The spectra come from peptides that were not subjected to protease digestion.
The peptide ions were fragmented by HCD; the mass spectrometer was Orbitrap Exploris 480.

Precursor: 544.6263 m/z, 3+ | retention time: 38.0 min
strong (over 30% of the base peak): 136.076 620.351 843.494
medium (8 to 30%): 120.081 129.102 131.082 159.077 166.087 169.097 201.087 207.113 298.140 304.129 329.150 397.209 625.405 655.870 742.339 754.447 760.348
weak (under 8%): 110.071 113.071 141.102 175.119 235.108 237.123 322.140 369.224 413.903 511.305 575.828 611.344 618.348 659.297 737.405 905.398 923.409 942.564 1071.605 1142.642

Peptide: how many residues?
Residues: 16.

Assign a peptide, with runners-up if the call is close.
GTYAPAEVPKSKALEA, 0.99

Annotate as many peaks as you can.
131.082 (a2), 136.076 (Imm-Y), 141.102 (internal AP-CO), 159.077 (b2), 169.097 (internal AP), 201.087 (y2-H2O), 207.113 (internal YA-CO), 235.108 (internal YA), 298.140 (internal PAE), 304.129 (b3-H2O), 322.140 (b3), 397.209 (internal PAEV), 611.344 (y12-H2O++), 618.348 (y6), 620.351 (y12++), 625.405 (internal PKSKAL), 655.870 (y13++), 737.405 (y14++), 843.494 (y8), 942.564 (y9), 1071.605 (y10), 1142.642 (y11)

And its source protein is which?
Aldo-keto reductase family 1 member C1 (AKR1C1, Q04828, Homo sapiens), residues 22 to 37 (not unique: other genes encoding it, 1).

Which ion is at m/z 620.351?
The peak at m/z 620.351 belongs to y12++, i.e. the last 12 residues (PAEVPKSKALEA), charge 2+.

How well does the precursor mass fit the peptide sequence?
Calculated m/z: 544.6262; error: +0.3 ppm.